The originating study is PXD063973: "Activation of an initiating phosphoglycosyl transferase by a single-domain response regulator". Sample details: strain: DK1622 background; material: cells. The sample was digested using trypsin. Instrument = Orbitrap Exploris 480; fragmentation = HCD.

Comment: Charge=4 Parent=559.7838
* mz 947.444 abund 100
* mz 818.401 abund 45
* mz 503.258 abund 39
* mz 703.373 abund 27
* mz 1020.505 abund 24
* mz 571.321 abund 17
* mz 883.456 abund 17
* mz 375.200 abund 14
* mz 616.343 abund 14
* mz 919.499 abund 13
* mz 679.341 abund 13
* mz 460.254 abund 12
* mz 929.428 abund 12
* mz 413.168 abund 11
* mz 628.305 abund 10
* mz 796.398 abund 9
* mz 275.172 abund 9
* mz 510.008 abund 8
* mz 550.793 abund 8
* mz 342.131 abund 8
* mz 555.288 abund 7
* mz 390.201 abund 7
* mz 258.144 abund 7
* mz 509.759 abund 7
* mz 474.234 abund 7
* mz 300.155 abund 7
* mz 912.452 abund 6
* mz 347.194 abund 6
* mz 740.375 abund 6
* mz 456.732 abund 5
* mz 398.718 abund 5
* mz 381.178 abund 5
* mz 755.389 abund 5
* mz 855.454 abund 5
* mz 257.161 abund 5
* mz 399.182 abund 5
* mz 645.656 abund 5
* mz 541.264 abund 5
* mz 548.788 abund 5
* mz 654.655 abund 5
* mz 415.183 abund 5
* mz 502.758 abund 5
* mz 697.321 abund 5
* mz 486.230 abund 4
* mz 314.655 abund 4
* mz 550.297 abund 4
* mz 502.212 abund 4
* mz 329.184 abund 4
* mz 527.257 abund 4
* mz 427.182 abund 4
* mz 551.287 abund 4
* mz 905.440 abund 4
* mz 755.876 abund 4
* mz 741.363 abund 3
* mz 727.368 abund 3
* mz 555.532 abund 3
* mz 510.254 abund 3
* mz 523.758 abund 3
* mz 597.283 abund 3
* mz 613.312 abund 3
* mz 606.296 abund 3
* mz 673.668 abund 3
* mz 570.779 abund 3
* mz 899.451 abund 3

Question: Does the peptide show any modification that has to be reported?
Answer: Yes, the peptide bears deamidation on N19.

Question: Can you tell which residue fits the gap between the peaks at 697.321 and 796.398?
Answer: Subtraction gives 99.077, which matches the residue mass of valine (V) (99.068).

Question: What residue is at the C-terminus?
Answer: Residue: lysine (K).

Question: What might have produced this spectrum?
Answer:
- TVTHEEVSKEALGGAVTHN[+0.9840]QK (prob. 99%)

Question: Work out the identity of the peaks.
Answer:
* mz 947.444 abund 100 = ?
* mz 818.401 abund 45 = ?
* mz 503.258 abund 39 = ?
* mz 703.373 abund 27 = ?
* mz 1020.505 abund 24 = ?
* mz 571.321 abund 17 = ?
* mz 883.456 abund 17 = ?
* mz 375.200 abund 14 = ?
* mz 616.343 abund 14 = ?
* mz 919.499 abund 13 = ?
* mz 679.341 abund 13 = y19+++
* mz 460.254 abund 12 = ?
* mz 929.428 abund 12 = ?
* mz 413.168 abund 11 = ?
* mz 628.305 abund 10 = y5
* mz 796.398 abund 9 = b7
* mz 275.172 abund 9 = y2
* mz 510.008 abund 8 = y19++++ iso1
* mz 550.793 abund 8 = ?
* mz 342.131 abund 8 = ?
* mz 555.288 abund 7 = prec-H2O++++
* mz 390.201 abund 7 = y3
* mz 258.144 abund 7 = y2-NH3
* mz 509.759 abund 7 = y19++++
* mz 474.234 abund 7 = ?
* mz 300.155 abund 7 = ?
* mz 912.452 abund 6 = y9
* mz 347.194 abund 6 = ?
* mz 740.375 abund 6 = ?
* mz 456.732 abund 5 = y9++
* mz 398.718 abund 5 = ?
* mz 381.178 abund 5 = ?
* mz 755.389 abund 5 = b15++
* mz 855.454 abund 5 = b17++
* mz 257.161 abund 5 = y2-H2O
* mz 399.182 abund 5 = ?
* mz 645.656 abund 5 = y18+++
* mz 541.264 abund 5 = ?
* mz 548.788 abund 5 = y11++
* mz 654.655 abund 5 = b19+++
* mz 415.183 abund 5 = ?
* mz 502.758 abund 5 = ?
* mz 697.321 abund 5 = b6
* mz 486.230 abund 4 = ?
* mz 314.655 abund 4 = y5++
* mz 550.297 abund 4 = ?
* mz 502.212 abund 4 = ?
* mz 329.184 abund 4 = KEA internal
* mz 527.257 abund 4 = y4
* mz 427.182 abund 4 = ?
* mz 551.287 abund 4 = ?
* mz 905.440 abund 4 = ?
* mz 755.876 abund 4 = ?
* mz 741.363 abund 3 = ?
* mz 727.368 abund 3 = y6
* mz 555.532 abund 3 = prec-NH3++++
* mz 510.254 abund 3 = y19++++ iso2
* mz 523.758 abund 3 = ?
* mz 597.283 abund 3 = b11-H2O++
* mz 613.312 abund 3 = y12++
* mz 606.296 abund 3 = b11++
* mz 673.668 abund 3 = ?
* mz 570.779 abund 3 = b10++
* mz 899.451 abund 3 = y17++